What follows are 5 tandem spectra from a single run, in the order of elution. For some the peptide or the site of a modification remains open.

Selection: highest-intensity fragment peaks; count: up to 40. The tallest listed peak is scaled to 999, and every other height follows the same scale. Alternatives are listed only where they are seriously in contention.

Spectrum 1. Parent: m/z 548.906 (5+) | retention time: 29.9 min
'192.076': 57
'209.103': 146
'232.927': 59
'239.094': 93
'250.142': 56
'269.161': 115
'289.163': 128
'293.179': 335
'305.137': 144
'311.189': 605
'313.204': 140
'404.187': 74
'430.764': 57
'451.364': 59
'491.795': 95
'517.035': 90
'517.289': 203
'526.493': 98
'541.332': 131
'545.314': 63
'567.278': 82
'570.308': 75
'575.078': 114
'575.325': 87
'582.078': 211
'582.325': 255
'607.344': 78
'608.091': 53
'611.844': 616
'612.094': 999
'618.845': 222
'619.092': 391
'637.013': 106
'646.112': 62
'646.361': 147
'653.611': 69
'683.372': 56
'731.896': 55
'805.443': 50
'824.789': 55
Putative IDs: {"RRGEKELLVPRSSTSPDRIFFHL": 0.90}
Mods: none; Chemical formula: C122H198N38O34; Bonds covered: 5 of 22; Species: Homo sapiens; Observed mass: 2739.494 Da
Assignments:
'192.076': 57 unassigned
'209.103': 146 unassigned
'232.927': 59 unassigned
'239.094': 93 unassigned
'250.142': 56 b4^2
'269.161': 115 y2
'289.163': 128 unassigned
'293.179': 335 unassigned
'305.137': 144 unassigned
'311.189': 605 unassigned
'313.204': 140 unassigned
'404.187': 74 unassigned
'430.764': 57 unassigned
'451.364': 59 unassigned
'491.795': 95 b8^2
'517.035': 90 unassigned
'517.289': 203 unassigned
'526.493': 98 unassigned
'541.332': 131 b9^2
'545.314': 63 precursor-H2O^5
'567.278': 82 unassigned
'570.308': 75 unassigned
'575.078': 114 unassigned
'575.325': 87 unassigned
'582.078': 211 unassigned
'582.325': 255 unassigned
'607.344': 78 unassigned
'608.091': 53 unassigned
'611.844': 616 unassigned
'612.094': 999 unassigned
'618.845': 222 unassigned
'619.092': 391 unassigned
'637.013': 106 b17^3
'646.112': 62 unassigned
'646.361': 147 unassigned
'653.611': 69 unassigned
'683.372': 56 unassigned
'731.896': 55 unassigned
'805.443': 50 unassigned
'824.789': 55 b21^3

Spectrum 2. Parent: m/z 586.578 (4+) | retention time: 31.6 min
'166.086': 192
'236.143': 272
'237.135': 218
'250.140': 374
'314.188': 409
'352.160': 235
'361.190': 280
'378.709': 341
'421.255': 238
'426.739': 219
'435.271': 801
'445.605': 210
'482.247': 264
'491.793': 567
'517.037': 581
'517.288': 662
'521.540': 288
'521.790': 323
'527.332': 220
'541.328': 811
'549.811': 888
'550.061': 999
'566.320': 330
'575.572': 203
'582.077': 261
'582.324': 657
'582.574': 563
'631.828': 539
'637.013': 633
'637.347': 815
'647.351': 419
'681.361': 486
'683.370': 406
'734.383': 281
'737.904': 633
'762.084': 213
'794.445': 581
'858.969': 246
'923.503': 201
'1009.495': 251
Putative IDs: {"RRGEKELLVPRSSTSPDRIF": 0.99}
Mods: none; Chemical formula: C101H171N33O31; Bonds covered: 11 of 19; Species: Homo sapiens; Observed mass: 2342.283 Da
Assignments:
'166.086': 192 y1
'236.143': 272 unassigned
'237.135': 218 unassigned
'250.140': 374 b4^2
'314.188': 409 b5^2
'352.160': 235 unassigned
'361.190': 280 unassigned
'378.709': 341 b6^2
'421.255': 238 unassigned
'426.739': 219 b7-NH3^2
'435.271': 801 y3
'445.605': 210 b11^3
'482.247': 264 b4-NH3
'491.793': 567 b8^2
'517.037': 581 unassigned
'517.288': 662 unassigned
'521.540': 288 unassigned
'521.790': 323 unassigned
'527.332': 220 unassigned
'541.328': 811 b9^2
'549.811': 888 unassigned
'550.061': 999 unassigned
'566.320': 330 b15^3
'575.572': 203 unassigned
'582.077': 261 precursor-H2O^4
'582.324': 657 precursor-NH3^4
'582.574': 563 precursor-NH3^4 13C
'631.828': 539 y11^2
'637.013': 633 b17^3
'637.347': 815 b17^3 13C
'647.351': 419 y5
'681.361': 486 y12^2
'683.370': 406 unassigned
'734.383': 281 y6
'737.904': 633 y13^2
'762.084': 213 unassigned
'794.445': 581 y14^2
'858.969': 246 y15^2
'923.503': 201 unassigned
'1009.495': 251 y9

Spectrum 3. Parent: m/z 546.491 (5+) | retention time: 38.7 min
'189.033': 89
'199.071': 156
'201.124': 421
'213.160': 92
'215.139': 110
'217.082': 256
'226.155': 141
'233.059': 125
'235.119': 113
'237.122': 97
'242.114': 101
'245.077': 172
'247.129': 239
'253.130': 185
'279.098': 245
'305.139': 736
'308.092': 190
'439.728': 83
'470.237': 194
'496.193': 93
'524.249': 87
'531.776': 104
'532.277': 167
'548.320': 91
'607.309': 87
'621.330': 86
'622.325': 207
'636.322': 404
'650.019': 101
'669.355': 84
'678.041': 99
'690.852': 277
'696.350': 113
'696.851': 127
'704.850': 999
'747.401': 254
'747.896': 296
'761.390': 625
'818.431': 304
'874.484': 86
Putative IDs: {"LENEDRRSASLHLPKLSITGTYDL": 0.60, "something unlisted": 0.40}
Observed mass: 2727.419 Da
Assignments:
'189.033': 89 unassigned
'199.071': 156 unassigned
'201.124': 421 unassigned
'213.160': 92 unassigned
'215.139': 110 a2
'217.082': 256 unassigned
'226.155': 141 unassigned
'233.059': 125 unassigned
'235.119': 113 unassigned
'237.122': 97 unassigned
'242.114': 101 unassigned
'245.077': 172 unassigned
'247.129': 239 y2
'253.130': 185 unassigned
'279.098': 245 unassigned
'305.139': 736 unassigned
'308.092': 190 unassigned
'439.728': 83 unassigned
'470.237': 194 b12^3
'496.193': 93 unassigned
'524.249': 87 unassigned
'531.776': 104 unassigned
'532.277': 167 unassigned
'548.320': 91 unassigned
'607.309': 87 unassigned
'621.330': 86 unassigned
'622.325': 207 unassigned
'636.322': 404 b11^2
'650.019': 101 unassigned
'669.355': 84 unassigned
'678.041': 99 unassigned
'690.852': 277 unassigned
'696.350': 113 unassigned
'696.851': 127 unassigned
'704.850': 999 b12^2
'747.401': 254 unassigned
'747.896': 296 unassigned
'761.390': 625 b13^2
'818.431': 304 unassigned
'874.484': 86 unassigned

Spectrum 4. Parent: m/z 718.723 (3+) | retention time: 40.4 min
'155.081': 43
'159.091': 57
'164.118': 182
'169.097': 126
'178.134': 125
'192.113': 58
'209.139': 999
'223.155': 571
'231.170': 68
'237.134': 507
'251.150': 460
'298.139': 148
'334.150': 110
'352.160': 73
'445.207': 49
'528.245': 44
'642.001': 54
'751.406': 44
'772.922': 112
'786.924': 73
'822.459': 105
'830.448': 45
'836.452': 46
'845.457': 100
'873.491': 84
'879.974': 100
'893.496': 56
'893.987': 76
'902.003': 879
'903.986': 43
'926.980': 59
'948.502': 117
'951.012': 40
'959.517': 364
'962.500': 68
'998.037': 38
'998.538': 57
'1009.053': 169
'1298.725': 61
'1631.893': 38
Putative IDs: {"HVDGPPPRPQLRATWSGAVL": 0.90}
Mods: none; Chemical formula: C97H152N30O26; Bonds covered: 7 of 19; Species: Homo sapiens; Observed mass: 2153.147 Da
Assignments:
'155.081': 43 int(GP)
'159.091': 57 Imm-W
'164.118': 182 unassigned
'169.097': 126 unassigned
'178.134': 125 unassigned
'192.113': 58 unassigned
'209.139': 999 a2
'223.155': 571 unassigned
'231.170': 68 y2
'237.134': 507 b2
'251.150': 460 unassigned
'298.139': 148 unassigned
'334.150': 110 b3-H2O
'352.160': 73 b3
'445.207': 49 unassigned
'528.245': 44 unassigned
'642.001': 54 unassigned
'751.406': 44 unassigned
'772.922': 112 unassigned
'786.924': 73 unassigned
'822.459': 105 unassigned
'830.448': 45 unassigned
'836.452': 46 unassigned
'845.457': 100 unassigned
'873.491': 84 y16^2
'879.974': 100 unassigned
'893.496': 56 y17-NH3^2
'893.987': 76 unassigned
'902.003': 879 y17^2
'903.986': 43 unassigned
'926.980': 59 b17^2
'948.502': 117 unassigned
'951.012': 40 y18-NH3^2
'959.517': 364 y18^2
'962.500': 68 b18^2
'998.037': 38 unassigned
'998.538': 57 unassigned
'1009.053': 169 y19^2
'1298.725': 61 y12
'1631.893': 38 y15-NH3

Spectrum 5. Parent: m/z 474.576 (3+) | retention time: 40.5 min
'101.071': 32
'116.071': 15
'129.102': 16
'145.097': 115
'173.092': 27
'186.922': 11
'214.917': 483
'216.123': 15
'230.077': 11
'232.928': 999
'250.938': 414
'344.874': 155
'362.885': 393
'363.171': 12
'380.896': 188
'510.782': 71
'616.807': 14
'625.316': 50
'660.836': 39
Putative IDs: {"TANDSGPRRYTIA": 0.90}
Mods: none; Chemical formula: C59H96N20O21; Bonds covered: 3 of 12; Species: Homo sapiens; Observed mass: 1420.706 Da
Assignments:
'101.071': 32 unassigned
'116.071': 15 unassigned
'129.102': 16 unassigned
'145.097': 115 a2
'173.092': 27 b2
'186.922': 11 unassigned
'214.917': 483 unassigned
'216.123': 15 unassigned
'230.077': 11 unassigned
'232.928': 999 unassigned
'250.938': 414 unassigned
'344.874': 155 unassigned
'362.885': 393 unassigned
'363.171': 12 unassigned
'380.896': 188 unassigned
'510.782': 71 y9^2
'616.807': 14 y11-NH3^2
'625.316': 50 y11^2
'660.836': 39 y12^2

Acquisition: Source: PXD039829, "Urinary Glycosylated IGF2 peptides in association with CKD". The material is from Homo sapiens. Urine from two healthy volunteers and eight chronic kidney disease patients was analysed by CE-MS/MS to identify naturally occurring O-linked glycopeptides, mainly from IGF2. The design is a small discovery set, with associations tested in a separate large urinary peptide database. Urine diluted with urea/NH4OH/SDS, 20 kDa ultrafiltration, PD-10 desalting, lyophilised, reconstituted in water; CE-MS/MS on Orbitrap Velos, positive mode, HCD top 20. Sample conditions: material: urine; method: CE-MS/MS, Orbitrap Velos, positive mode, HCD. No protease step here; the peptides were measured undigested.